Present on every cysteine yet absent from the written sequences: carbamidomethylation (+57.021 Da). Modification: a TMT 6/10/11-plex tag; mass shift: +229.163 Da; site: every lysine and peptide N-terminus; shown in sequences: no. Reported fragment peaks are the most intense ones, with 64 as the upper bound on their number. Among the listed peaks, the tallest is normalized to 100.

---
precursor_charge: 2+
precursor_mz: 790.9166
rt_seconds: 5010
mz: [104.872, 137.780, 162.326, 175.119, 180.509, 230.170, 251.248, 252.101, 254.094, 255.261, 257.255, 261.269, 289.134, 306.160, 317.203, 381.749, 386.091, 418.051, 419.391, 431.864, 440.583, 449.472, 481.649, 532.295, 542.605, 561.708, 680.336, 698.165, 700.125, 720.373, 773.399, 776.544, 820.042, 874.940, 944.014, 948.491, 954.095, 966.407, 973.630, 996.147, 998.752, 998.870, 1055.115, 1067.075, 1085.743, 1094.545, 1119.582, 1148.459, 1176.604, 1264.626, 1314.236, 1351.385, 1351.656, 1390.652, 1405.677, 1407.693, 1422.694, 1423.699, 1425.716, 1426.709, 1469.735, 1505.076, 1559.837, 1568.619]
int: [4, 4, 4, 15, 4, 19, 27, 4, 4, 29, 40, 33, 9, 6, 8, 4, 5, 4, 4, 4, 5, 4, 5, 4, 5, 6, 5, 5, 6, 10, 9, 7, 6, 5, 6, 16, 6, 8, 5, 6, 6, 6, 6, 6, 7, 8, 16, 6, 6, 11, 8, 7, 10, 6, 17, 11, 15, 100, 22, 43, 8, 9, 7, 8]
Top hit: STNTSALSGAGVMR
Certainty: 0.99
Modifications: only the fixed ones
Calculated mass: 1579.8191 Da
Precursor mass error: -0.3 ppm
Share of listed intensity explained: 18%
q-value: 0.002
Protein match: Sorting nexin-2 (MGAL_10B019760, A0A8B6DEG7)
Organism: Mytilus galloprovincialis
Neutral mass: 1579.819 Da
Order not fixed by the main ion series: T2-N3, A6-A10
Fragment annotation: 175.119 is y1, 230.170 is tag ion, 289.134 is y2-NH3, 306.160 is y2, 317.203 is b1, 532.295 is b3, 720.373 is b5, 773.399 is b6-H2O, 948.491 is y10, 1119.582 is b10, 1176.604 is b11, 1264.626 is y13

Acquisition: Species of origin: Mytilus galloprovincialis. Experimental condition: run type: fraction series; material: gills; mixed conditions: control, solvent control (acetone) and TDCPP 10 µg/L at 7 and 28 days; extract: high pH reversed-phase peptide fraction; fraction: fraction 5. Cleavage enzyme: trypsin. Mass spectrometer used: LTQ Orbitrap Elite.